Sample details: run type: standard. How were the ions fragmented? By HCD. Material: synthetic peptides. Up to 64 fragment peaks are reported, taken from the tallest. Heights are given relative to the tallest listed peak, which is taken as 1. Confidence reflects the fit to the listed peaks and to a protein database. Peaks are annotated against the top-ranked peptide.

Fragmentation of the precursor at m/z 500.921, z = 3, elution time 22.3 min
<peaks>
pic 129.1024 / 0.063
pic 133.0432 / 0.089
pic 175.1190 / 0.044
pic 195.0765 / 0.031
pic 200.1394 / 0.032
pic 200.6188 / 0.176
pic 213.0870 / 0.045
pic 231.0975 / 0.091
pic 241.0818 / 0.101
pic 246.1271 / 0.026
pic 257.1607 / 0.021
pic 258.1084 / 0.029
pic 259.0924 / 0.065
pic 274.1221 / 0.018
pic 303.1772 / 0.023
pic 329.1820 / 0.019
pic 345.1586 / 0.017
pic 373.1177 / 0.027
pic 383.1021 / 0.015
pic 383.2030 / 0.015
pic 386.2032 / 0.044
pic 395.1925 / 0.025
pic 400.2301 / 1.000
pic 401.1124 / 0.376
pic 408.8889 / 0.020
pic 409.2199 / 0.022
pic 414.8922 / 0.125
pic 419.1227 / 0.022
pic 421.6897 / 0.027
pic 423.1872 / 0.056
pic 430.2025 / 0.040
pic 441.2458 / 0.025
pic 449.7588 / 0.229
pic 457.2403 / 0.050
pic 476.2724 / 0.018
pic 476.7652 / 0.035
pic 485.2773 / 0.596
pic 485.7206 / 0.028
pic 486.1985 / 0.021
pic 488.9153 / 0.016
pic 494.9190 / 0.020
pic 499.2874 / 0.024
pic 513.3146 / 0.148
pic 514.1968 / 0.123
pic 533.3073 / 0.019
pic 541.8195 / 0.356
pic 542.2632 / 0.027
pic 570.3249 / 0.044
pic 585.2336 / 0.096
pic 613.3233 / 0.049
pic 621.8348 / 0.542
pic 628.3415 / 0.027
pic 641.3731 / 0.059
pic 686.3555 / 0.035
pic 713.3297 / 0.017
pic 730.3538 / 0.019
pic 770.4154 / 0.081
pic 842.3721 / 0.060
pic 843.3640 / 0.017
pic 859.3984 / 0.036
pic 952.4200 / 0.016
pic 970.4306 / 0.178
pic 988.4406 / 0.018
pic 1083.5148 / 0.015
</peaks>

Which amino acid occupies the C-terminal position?
It is arginine (R).

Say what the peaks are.
mz,ion
175.12,y1
303.18,y2
400.23,y3
200.62,y3++
513.31,y4
257.16,y4++
641.37,y5
770.42,y6
449.76,y7++
485.28,y8++
541.82,y9++
621.83,y10++
414.89,y10+++
686.36,y11++
259.09,b2
419.12,b3
988.44,b8
383.20,y3-NH3
441.25,y7-NH3++
476.27,y8-H2O++
476.77,y8-NH3++
533.31,y9-NH3++
613.32,y10-NH3++
241.08,b2-H2O
401.11,b3-H2O
514.20,b4-H2O
585.23,b5-H2O
713.33,b6-H2O
842.37,b7-H2O
421.69,b7-H2O++
970.43,b8-H2O
485.72,b8-H2O++
1083.51,b9-H2O
542.26,b9-H2O++
231.10,a2
494.92,precursor-H2O+++
200.14,internal-AK
246.13,internal-C[Carbamidomethyl]L-CO
258.11,internal-EQ
274.12,internal-C[Carbamidomethyl]L
329.18,internal-AKE
345.16,internal-C[Carbamidomethyl]LA
386.20,internal-KEQ
457.24,internal-AKEQ
499.29,internal-KEQL
133.04,C(cam) immonium

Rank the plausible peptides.
1. EEC[Carbamidomethyl]LAKEQLPQR (99%)